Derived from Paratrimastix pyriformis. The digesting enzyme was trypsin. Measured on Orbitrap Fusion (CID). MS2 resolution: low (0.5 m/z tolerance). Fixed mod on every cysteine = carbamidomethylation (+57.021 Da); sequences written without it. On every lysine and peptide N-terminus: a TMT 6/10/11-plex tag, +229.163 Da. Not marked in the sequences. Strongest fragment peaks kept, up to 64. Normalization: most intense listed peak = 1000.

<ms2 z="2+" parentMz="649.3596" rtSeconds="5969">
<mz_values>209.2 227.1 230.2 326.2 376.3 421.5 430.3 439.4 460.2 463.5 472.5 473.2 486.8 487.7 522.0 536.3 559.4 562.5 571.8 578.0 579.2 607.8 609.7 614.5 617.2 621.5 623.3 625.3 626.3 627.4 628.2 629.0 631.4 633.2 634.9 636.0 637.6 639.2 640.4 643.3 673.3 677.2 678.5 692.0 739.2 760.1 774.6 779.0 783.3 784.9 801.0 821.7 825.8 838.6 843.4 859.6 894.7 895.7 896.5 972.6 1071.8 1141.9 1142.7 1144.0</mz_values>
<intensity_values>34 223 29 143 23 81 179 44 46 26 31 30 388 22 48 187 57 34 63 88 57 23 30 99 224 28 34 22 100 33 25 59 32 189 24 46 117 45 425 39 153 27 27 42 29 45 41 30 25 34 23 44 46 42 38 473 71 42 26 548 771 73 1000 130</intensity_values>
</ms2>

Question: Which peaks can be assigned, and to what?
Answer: 227.1 (y2 +AH), 326.2 (y3 +V), 439.4 (y4 +I), 838.6 (y7 +VNW), 460.2 (b2 +TE), 559.4 (b3 +V), 859.6 (b5 +NW), 972.6 (b6 +I), 1071.8 (b7 +V), 1142.7 (b8 +A), 209.2 (y2-H2O), 640.4 (p-H2O^2)

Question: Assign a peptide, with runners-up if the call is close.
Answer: TEVNWIVAH (confidence 99%)

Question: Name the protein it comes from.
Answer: Queuosine 5'-phosphate N-glycosylase/hydrolase (PAPYR_9233, A0ABQ8U8V3), residues 75 to 83.

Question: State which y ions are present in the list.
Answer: y2, y3, y4 and y7.

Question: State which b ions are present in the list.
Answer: b2, b3, b5, b6, b7 and b8.